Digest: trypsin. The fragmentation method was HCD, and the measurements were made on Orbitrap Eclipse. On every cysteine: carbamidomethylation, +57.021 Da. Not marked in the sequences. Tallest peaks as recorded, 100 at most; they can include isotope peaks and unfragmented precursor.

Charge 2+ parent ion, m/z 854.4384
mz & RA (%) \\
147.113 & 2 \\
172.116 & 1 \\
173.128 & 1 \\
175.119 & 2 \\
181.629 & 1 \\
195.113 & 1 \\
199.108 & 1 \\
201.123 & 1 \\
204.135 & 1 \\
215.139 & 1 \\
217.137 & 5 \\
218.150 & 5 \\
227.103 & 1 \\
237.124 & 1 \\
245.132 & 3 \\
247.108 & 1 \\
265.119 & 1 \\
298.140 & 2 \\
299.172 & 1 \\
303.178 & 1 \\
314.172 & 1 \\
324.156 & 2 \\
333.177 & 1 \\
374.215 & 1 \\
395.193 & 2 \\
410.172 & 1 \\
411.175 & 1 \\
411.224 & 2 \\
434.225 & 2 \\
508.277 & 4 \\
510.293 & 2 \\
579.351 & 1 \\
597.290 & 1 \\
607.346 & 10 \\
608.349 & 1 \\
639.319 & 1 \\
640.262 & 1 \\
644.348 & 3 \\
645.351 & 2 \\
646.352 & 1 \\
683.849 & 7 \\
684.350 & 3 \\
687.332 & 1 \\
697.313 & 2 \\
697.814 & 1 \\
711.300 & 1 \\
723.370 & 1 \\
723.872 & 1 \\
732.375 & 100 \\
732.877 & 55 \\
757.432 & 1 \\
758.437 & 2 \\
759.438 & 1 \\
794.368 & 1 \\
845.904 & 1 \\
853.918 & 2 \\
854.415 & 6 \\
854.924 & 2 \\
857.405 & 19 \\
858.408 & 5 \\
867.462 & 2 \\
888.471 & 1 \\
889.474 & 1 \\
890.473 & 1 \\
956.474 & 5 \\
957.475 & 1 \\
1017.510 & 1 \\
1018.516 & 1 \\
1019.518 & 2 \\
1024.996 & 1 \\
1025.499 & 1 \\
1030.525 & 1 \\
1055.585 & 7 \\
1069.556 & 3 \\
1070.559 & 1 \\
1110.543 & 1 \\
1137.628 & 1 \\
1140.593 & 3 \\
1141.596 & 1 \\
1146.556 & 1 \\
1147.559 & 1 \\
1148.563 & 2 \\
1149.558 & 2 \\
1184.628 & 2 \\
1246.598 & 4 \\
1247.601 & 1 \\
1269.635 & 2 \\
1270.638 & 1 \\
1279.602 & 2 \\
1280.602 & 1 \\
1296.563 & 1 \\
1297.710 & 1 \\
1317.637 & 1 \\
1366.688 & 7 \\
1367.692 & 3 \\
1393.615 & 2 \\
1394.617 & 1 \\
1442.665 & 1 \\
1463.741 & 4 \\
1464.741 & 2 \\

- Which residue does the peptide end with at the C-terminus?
  It is lysine (K).

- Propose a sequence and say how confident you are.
  MLPPEALVPYYTDAK
Match confidence: confident

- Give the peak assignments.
  y1 147.113
y2 218.150
y3 333.177
y4 434.225
y5 597.290
y7 857.405
y8 956.474
y9 1069.556
y10 1140.593
y11 1269.635
y12 1366.688
y12 2+ 683.849
y13 1463.741
y13 2+ 732.375
b2 245.132
b6 639.319
y2-NH3 201.123
y13-H2O 2+ 723.370
a2 217.137
internal-PP 195.113
internal-PE-CO 199.108
internal-PE 227.103
internal-YT-CO 237.124
internal-YT-H2O 247.108
internal-YT 265.119
internal-PEA 298.140
internal-EAL 314.172
internal-PPE 324.156
internal-PPEA 395.193
internal-PEAL 411.224
internal-PPEAL 508.277
internal-PEALV 510.293
internal-PPEALV 607.346
internal-PYYTD 640.262
internal-PYYTDA 711.300
internal-PPEALV isotope 608.349
y12 2+ isotope 684.350
y13-H2O 2+ isotope 723.872
y13 2+ isotope 732.877
y7 isotope 858.408
y8 isotope 957.475
y9 isotope 1070.559
y10 isotope 1141.596
y11 isotope 1270.638
y12 isotope 1367.692
y13 isotope 1464.741
Looks chimeric with: LNALLEPGGVLTINER (2+), giving y1 175.119, b3 299.172, y10 1055.585, y11 1184.628, y12 1297.710